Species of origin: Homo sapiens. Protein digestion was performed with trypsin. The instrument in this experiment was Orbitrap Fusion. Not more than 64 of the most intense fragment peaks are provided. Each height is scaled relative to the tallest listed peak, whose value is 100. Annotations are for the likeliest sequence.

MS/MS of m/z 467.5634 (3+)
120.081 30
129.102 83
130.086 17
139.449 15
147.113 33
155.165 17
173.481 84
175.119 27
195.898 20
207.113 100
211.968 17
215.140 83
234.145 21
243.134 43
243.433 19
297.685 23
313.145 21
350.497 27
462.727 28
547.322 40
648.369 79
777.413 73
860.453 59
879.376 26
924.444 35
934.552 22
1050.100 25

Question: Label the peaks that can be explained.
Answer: y(1) (147.113), y(2) (234.145), y(6) (547.322), y(7) (648.369), y(8) (777.413), y(9) (924.444), y(9)++ (462.727), b(2) (243.134), y(1)-H2O (129.102), y(1)-NH3 (130.086), y(9)-CH4SO (860.453), a(2) (215.140), immonium F (120.081)

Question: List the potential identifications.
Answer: LESFM[Oxidation]ETGKGASK 99%

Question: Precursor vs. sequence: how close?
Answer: Compared with the calculated m/z (467.5624), the error amounts to +2.2 ppm.